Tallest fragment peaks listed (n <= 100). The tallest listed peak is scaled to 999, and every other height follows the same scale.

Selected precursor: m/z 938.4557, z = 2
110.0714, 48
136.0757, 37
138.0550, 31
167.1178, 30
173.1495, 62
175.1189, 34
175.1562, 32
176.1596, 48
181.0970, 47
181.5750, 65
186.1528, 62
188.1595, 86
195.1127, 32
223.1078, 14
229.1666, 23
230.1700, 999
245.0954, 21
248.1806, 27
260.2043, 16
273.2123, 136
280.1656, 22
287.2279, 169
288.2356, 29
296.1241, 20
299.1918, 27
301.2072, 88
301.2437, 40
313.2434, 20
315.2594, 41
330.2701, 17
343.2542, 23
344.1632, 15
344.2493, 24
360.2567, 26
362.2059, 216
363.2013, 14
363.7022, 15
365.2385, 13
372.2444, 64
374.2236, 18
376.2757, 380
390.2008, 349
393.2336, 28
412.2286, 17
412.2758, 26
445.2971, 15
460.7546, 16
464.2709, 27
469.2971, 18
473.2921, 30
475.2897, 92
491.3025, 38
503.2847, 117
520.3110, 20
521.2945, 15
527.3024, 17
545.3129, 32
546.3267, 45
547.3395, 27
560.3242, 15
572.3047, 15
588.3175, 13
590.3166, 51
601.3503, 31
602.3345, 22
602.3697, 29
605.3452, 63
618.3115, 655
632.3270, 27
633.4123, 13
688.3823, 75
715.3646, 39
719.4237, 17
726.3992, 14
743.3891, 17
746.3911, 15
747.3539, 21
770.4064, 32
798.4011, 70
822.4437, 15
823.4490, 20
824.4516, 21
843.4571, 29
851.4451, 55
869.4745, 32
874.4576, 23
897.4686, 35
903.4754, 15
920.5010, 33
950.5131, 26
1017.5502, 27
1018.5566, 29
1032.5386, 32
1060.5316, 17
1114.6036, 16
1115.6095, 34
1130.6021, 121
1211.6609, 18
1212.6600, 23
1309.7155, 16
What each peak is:
y1 +K(+229.16): 376.2757
y2 +D: 491.3025
y3 +N: 605.3452
b1 +(+229.16)-C(+57.02): 390.2008
b2 +L: 503.2847
b3 +D: 618.3115
b4 +P: 715.3646
y2-H2O: 473.2921
y3-NH3: 588.3175
y4-CH4SO: 688.3823
y5-CH4SO: 851.4451
y6-CH4SO: 950.5131
b5-CH4SO: 798.4011
b6-CH4SO: 897.4686
b7-CH4SO: 1060.5316
a1: 362.2059
a2: 475.2897
a3: 590.3166
PM(+15.99)V internal: 344.1632
Y immonium: 136.0757
whole tag: 230.1700
Candidate sequences: {"(+229.16)-C(+57.02)LDPM(+15.99)VYM(+15.99)NDK(+229.16)": "confident, 98%"}
Mods: a TMT 6/10/11-plex tag on the N-terminus, carbamidomethylation on C1, oxidation on M5, oxidation on M8 and a TMT 6/10/11-plex tag on K11; Chemical formula: C74[13C]8H132N16[15N]2O25S3; Calculated mass: 1874.8982 Da; Cleavages seen: 7 of 10; Residues whose order the peaks leave open: M5-M8

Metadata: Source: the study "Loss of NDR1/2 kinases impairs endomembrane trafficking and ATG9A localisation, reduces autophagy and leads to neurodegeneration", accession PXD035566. The sample was prepared from Mus musculus. Conditions of this sample: strain: C57BL/6J background; material: hippocampus; time: postnatal day 20; extract: total proteome (phospho-enrichment flow-through), high-pH reversed-phase fraction; tmt mix: 5 control and 5 Ndr1/2 double knockout hippocampi; fraction: high-pH fraction 4. Protease: trypsin. MS instrument: Orbitrap Eclipse | fragmentation: HCD.